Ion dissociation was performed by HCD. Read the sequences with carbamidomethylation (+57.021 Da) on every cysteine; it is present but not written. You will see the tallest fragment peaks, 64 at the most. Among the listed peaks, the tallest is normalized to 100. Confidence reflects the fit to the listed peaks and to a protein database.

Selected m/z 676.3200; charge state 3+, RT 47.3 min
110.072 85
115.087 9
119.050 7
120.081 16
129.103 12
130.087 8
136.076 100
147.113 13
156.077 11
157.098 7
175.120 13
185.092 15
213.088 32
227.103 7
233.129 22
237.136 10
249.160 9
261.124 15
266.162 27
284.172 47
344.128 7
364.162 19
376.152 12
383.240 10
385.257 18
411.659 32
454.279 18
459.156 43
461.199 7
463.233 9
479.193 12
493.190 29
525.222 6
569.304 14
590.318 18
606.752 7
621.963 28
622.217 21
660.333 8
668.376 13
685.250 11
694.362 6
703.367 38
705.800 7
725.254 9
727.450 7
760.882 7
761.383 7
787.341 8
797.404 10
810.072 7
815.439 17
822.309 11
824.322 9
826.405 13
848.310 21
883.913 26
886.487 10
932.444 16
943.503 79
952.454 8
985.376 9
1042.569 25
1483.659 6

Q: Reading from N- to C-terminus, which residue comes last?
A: K (lysine).

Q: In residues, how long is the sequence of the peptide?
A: Peptide length = 18 residues.

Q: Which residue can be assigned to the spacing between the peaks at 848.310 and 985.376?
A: A residue mass of 137.059, that of histidine (H), matches the observed gap of 137.066.

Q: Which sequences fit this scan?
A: YPDMDPEHVGAFVDAVHK
Probability correct: 0.99

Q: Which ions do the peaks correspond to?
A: [(110.072, "imm. H"), (120.081, "imm. F"), (129.103, "y1-H2O"), (130.087, "y1-NH3"), (136.076, "imm. Y"), (147.113, "y1"), (157.098, "internal-VG"), (185.092, "internal-PD-CO"), (213.088, "internal-PD"), (227.103, "internal-PE"), (233.129, "a2"), (237.136, "internal-HV"), (261.124, "b2"), (266.162, "y2-H2O"), (284.172, "y2"), (344.128, "internal-PDM"), (364.162, "internal-PEH"), (376.152, "b3"), (383.240, "y3"), (454.279, "y4"), (459.156, "internal-PDMD"), (463.233, "internal-PEHV"), (479.193, "internal-DPEH"), (493.190, "b8++"), (569.304, "y5"), (590.318, "y11++"), (606.752, "b11++"), (621.963, "y17+++"), (622.217, "b5"), (668.376, "y6"), (685.250, "internal-PDMDPE"), (694.362, "y13-H2O++"), (703.367, "y13++"), (760.882, "y14++"), (761.383, "y14++ 13C"), (787.341, "b14++"), (815.439, "y7"), (826.405, "y15++"), (848.310, "b7"), (883.913, "y16++"), (886.487, "y8"), (932.444, "y17++"), (943.503, "y9"), (985.376, "b8"), (1042.569, "y10")]